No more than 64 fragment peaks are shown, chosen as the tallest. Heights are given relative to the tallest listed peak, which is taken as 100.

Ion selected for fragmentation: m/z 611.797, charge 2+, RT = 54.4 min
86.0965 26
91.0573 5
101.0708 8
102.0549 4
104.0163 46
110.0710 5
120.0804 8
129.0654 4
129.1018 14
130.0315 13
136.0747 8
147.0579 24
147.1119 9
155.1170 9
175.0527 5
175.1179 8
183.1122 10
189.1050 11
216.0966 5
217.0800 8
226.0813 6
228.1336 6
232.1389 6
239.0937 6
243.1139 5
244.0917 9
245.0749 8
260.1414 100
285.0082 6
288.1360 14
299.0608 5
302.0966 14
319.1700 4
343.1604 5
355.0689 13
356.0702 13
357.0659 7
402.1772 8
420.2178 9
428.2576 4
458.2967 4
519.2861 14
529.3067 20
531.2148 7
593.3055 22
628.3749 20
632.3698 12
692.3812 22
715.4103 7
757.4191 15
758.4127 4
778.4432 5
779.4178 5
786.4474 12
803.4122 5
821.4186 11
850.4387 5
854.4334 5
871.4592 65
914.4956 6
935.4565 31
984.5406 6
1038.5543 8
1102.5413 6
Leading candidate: C[Propionamide]INEVTLM[Oxidation]GR
Chance of being right: 0.70
Competing matches: other (0.30)
Ion assignments:
86.0965 26 imm L/I
91.0573 5 unknown
101.0708 8 unknown
102.0549 4 imm E
104.0163 46 unknown
110.0710 5 unknown
120.0804 8 unknown
129.0654 4 unknown
129.1018 14 unknown
130.0315 13 unknown
136.0747 8 unknown
147.0579 24 a1
147.1119 9 unknown
155.1170 9 unknown
175.0527 5 unknown
175.1179 8 y1
183.1122 10 unknown
189.1050 11 unknown
216.0966 5 unknown
217.0800 8 unknown
226.0813 6 unknown
228.1336 6 unknown
232.1389 6 y2
239.0937 6 unknown
243.1139 5 unknown
244.0917 9 unknown
245.0749 8 unknown
260.1414 100 a2
285.0082 6 unknown
288.1360 14 b2
299.0608 5 unknown
302.0966 14 unknown
319.1700 4 unknown
343.1604 5 NEV internal
355.0689 13 unknown
356.0702 13 unknown
357.0659 7 unknown
402.1772 8 b3
420.2178 9 unknown
428.2576 4 y4-CH4SO
458.2967 4 unknown
519.2861 14 unknown
529.3067 20 y5-CH4SO
531.2148 7 b4
593.3055 22 y5
628.3749 20 y6-CH4SO
632.3698 12 unknown
692.3812 22 y6
715.4103 7 unknown
757.4191 15 y7-CH4SO
758.4127 4 unknown
778.4432 5 unknown
779.4178 5 unknown
786.4474 12 unknown
803.4122 5 y7-H2O
821.4186 11 y7
850.4387 5 unknown
854.4334 5 unknown
871.4592 65 y8-CH4SO
914.4956 6 unknown
935.4565 31 y8
984.5406 6 y9-CH4SO
1038.5543 8 unknown
1102.5413 6 unknown

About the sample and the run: The sample was prepared from Mytilus edulis. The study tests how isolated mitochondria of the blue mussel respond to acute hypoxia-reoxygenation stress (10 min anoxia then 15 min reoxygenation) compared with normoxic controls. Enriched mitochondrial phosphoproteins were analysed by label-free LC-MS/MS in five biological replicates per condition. Experimental condition: material: digestive gland mitochondria; extract: phosphoprotein enrichment; treatment: normoxic control. Protein digestion was performed with trypsin. Data acquired on Q Exactive.